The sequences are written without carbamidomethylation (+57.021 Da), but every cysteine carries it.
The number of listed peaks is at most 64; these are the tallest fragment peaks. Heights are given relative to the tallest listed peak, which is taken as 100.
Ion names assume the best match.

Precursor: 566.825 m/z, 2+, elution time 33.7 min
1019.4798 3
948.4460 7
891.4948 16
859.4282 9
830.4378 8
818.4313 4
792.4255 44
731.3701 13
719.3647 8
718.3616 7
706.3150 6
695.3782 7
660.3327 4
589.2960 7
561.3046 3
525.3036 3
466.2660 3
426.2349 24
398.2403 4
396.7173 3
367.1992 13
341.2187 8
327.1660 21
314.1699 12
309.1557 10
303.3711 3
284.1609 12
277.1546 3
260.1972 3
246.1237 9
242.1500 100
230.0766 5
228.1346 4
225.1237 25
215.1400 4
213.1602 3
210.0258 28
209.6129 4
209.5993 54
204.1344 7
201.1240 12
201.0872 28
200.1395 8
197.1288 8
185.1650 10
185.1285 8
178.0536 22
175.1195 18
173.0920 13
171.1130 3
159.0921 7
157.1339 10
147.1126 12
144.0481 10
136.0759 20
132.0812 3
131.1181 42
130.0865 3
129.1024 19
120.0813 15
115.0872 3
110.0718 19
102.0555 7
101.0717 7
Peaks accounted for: 101.07: imm. Q, 129.10: y1-H2O, 130.09: y1-NH3, 136.08: imm. Y, 147.11: y1, 204.13: y2, 225.12: b2-NH3, 242.15: b2, 309.16: int PTQ-H2O, 327.17: int PTQ, 341.22: b3, 367.20: y3, 396.72: y7^2, 426.23: int QVPT, 466.27: y4, 589.30: int PTQVY, 695.38: y6, 792.43: y7, 891.49: y8
Call: LQVPTQVYGK
Chance of being right: 99%
Modified residues: none
Formula: C52H85N13O15
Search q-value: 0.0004
Residues whose order the peaks leave open: L1-Q2, T5-Q6

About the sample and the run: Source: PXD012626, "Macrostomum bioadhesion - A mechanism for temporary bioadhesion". The sample derives from Macrostomum lignano. The sample: strain: DV1; material: tail tissue; extract: deglycosylated. Proteins were digested with trypsin. Precursors were fragmented using HCD; instrument: Q Exactive.